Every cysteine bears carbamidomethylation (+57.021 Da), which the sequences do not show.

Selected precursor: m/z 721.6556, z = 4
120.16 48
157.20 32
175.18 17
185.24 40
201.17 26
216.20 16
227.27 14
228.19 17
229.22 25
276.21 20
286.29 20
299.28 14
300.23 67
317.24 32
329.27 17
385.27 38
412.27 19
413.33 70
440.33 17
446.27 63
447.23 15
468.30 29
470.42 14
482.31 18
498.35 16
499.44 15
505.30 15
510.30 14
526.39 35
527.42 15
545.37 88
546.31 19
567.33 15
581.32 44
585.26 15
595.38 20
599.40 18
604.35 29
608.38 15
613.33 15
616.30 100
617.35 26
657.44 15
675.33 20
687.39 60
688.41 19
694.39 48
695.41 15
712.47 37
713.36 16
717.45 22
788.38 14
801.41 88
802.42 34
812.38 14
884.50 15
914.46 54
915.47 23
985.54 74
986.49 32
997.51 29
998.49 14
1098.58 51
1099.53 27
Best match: IADIISVIDGIAFQTNILALNAAVEAAR selected as M+1
Match confidence: good
Modified residues: none
Elemental formula: C129H216N34O40
Calculated monoisotopic mass: 2881.5913 Da
Intensity explained: 66%
Neutral mass: 2882.593 Da (M+1 peak)
Fragment annotation: 120.16 (imm(F)), 157.20 (a2), 175.18 (y1), 185.24 (b2), 228.19 (y2-H2O), 300.23 (b3), 317.24 (y3), 413.33 (b4), 446.27 (y4), 447.23 (y4 isotope), 498.35 (a5), 526.39 (b5), 527.42 (b5 isotope), 545.37 (y5), 546.31 (y5 isotope), 595.38 (b6-H2O), 613.33 (b6), 616.30 (y6), 617.35 (y6 isotope), 687.39 (y7), 688.41 (y7 isotope), 712.47 (b7), 713.36 (b7 isotope), 801.41 (y8), 802.42 (y8 isotope), 914.46 (y9), 915.47 (y9 isotope), 985.54 (y10), 986.49 (y10 isotope), 997.51 (b10), 998.49 (b10 isotope), 1098.58 (y11 or b21++)

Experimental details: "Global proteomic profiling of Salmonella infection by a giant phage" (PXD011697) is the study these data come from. Sample details: organism: Salmonella enterica serovar Typhimurium; material: cells; medium: M9CA medium with glucose. The proteins had been digested by trypsin. The data come from Orbitrap Fusion Lumos. Fragment masses are of low resolution, good to about 0.5 m/z.